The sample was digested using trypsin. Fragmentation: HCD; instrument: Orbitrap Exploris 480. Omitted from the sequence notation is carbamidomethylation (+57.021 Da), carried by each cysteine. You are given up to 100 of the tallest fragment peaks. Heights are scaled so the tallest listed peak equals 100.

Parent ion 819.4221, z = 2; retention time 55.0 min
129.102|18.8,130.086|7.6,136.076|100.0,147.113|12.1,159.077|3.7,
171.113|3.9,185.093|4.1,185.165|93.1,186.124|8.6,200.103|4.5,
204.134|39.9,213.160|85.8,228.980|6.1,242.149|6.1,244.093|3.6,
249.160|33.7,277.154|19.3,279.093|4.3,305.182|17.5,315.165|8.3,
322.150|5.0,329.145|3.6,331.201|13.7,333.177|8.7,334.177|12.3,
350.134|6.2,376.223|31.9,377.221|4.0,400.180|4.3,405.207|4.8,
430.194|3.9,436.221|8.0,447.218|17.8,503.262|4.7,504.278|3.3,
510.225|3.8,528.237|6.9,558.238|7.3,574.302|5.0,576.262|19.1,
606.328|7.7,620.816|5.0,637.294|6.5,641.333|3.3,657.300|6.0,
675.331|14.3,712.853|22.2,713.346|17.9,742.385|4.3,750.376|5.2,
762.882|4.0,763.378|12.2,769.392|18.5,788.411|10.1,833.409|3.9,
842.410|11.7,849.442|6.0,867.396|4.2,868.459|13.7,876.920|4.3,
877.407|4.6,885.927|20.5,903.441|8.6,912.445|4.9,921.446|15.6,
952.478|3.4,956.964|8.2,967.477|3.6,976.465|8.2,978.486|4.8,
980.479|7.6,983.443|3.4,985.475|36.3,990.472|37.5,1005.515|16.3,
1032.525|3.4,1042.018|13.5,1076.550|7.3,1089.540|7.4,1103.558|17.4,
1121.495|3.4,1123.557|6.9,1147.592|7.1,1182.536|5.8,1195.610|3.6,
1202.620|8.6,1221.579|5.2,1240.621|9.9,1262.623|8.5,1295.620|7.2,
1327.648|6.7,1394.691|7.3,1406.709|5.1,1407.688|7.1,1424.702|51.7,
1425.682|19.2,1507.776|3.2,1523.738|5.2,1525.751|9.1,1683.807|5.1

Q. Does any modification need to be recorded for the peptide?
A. Nope.

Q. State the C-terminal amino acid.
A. Lysine, symbol K.

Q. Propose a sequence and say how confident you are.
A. LVYDAAHVYGLMTGK
Reliability: very high, 99%

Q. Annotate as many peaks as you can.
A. 129.102 (y1-18) | 130.086 (y1-17) | 136.076 (imm Y) | 147.113 (y1) | 159.077 (internal TG) | 171.113 (internal GL) | 185.165 (a2) | 186.124 (y2-18) | 204.134 (y2) | 213.160 (b2) | 305.182 (y3) | 334.177 (internal YGL) | 350.134 (internal YDA) | 376.223 (b3) | 436.221 (y4) | 503.262 (y9^2) | 574.302 (y11^2) | 606.328 (y6) | 713.346 (y13^2) | 762.882 (y14^2) | 769.392 (y7) | 868.459 (y8) | 1005.515 (y9) | 1076.550 (y10) | 1089.540 (b10) | 1147.592 (y11) | 1202.620 (b11) | 1262.623 (y12) | 1425.682 (y13)